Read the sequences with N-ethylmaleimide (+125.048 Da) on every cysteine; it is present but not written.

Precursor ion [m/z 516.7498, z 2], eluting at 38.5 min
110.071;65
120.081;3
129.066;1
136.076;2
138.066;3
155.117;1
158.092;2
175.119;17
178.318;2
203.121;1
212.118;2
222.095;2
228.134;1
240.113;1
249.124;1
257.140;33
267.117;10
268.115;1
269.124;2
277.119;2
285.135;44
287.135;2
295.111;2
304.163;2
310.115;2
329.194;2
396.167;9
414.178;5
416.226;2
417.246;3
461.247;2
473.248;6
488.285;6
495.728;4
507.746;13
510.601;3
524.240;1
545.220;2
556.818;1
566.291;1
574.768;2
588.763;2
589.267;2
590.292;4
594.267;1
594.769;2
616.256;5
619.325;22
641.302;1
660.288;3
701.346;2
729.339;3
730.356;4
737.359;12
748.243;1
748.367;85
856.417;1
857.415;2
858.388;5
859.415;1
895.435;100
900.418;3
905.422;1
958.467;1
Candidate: HFEMAIER, probability 99%
PTMs: none
Precursor mass error: -0.8 ppm
Share of listed intensity explained: 82%
Bond coverage: 7 of 7
Residues the ladder does not order: none
Fragment matches:
110.071;65 [immonium H]
120.081;3 [immonium F]
129.066;1 [n/a]
136.076;2 [n/a]
138.066;3 [n/a]
155.117;1 [n/a]
158.092;2 [y1-NH3+]
175.119;17 [y1+]
178.318;2 [n/a]
203.121;1 [n/a]
212.118;2 [n/a]
222.095;2 [n/a]
228.134;1 [n/a]
240.113;1 [n/a]
249.124;1 [internal FE-CO]
257.140;33 [a2+]
267.117;10 [n/a]
268.115;1 [n/a]
269.124;2 [n/a]
277.119;2 [internal FE]
285.135;44 [b2+]
287.135;2 [y2-NH3+]
295.111;2 [n/a]
304.163;2 [y2+]
310.115;2 [n/a]
329.194;2 [n/a]
396.167;9 [b3-H2O+]
414.178;5 [b3+]
416.226;2 [n/a]
417.246;3 [y3+]
461.247;2 [n/a]
473.248;6 [n/a]
488.285;6 [y4+]
495.728;4 [n/a]
507.746;13 [precursor-H2O++]
510.601;3 [n/a]
524.240;1 [n/a]
545.220;2 [b4+]
556.818;1 [n/a]
566.291;1 [n/a]
574.768;2 [n/a]
588.763;2 [n/a]
589.267;2 [n/a]
590.292;4 [n/a]
594.267;1 [n/a]
594.769;2 [n/a]
616.256;5 [b5+]
619.325;22 [y5+]
641.302;1 [n/a]
660.288;3 [n/a]
701.346;2 [a6+]
729.339;3 [b6+]
730.356;4 [y6-H2O+]
737.359;12 [n/a]
748.243;1 [n/a]
748.367;85 [y6+]
856.417;1 [n/a]
857.415;2 [n/a]
858.388;5 [b7+]
859.415;1 [n/a]
895.435;100 [y7+]
900.418;3 [n/a]
905.422;1 [n/a]
958.467;1 [n/a]

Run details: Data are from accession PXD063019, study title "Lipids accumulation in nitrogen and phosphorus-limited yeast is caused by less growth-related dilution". Species in the dataset: Yarrowia lipolytica and Rhodotorula toruloides. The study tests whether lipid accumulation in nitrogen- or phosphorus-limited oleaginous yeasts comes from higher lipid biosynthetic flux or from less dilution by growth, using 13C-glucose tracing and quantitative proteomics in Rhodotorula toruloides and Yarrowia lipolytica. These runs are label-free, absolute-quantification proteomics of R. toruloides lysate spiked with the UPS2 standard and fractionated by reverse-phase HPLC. Cryomilled cells lysed in SDS, reduced, NEM-alkylated, methanol-chloroform precipitated, UPS2 spiked, LysC/trypsin digested, medium-pH reverse-phase fractionated into 24 fractions; label-free DDA on nLC-1200 with Orbitrap Fusion Lumos, 90-min gradient. Peptides were generated by digestion with trypsin. Frag. method: HCD.